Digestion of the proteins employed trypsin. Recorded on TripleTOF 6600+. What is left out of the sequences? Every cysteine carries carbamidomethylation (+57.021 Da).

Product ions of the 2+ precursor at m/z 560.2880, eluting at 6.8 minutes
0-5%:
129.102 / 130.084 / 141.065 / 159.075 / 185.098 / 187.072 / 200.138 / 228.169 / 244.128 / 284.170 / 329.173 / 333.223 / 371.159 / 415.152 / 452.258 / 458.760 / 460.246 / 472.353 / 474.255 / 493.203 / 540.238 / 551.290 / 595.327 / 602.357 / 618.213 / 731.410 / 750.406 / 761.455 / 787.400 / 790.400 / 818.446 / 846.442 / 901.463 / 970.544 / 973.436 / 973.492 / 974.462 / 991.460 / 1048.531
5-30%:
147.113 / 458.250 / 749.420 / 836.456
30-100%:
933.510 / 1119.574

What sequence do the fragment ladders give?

The precursor at m/z 560.2880, charge 2+, has a neutral mass of 1118.561 Da.

y series (read from the C-terminus; start 19.018, water plus a proton):
y1 147.113: +128.095 = K
y(n) 474.255: +327.142 = a stretch of undetermined residues
y(n) 602.357: +128.102 = K
y(n) 749.420: +147.063 = F
y(n) 836.456: +87.036 = S
y(n) 933.510: +97.054 = P
y(n) 1048.531: +115.021 = D
The whole peptide (MH+) lies 71.04 above the last y ion, matching A

Series: b; read from: N-terminus; start: a proton (1.007):
b(n) 187.072: +186.065 = perhaps W, or A + D, or E + G (order unknown)
b(n) 371.159: +184.087 = perhaps P + S (order unknown)

Combined: ADPSFK<gap 327.142>K. These steps give only the mass of each gap.

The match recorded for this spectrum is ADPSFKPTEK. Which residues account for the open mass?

The gap of 327.142 is PTE, calculated 327.143.
Peptide mass: 1118.561 Da (calculated).

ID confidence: high
Interpreted peaks: 129.102 y1-18, 147.113 y1, 159.075 a2, 187.072 b2, 371.159 b4, 458.250 y8-18(2+), 474.255 y4, 551.290 p-18(2+), 602.357 y5, 731.410 y6-18, 749.420 y6, 818.446 y7-18, 836.456 y7, 933.510 y8, 1048.531 y9, 1119.574 p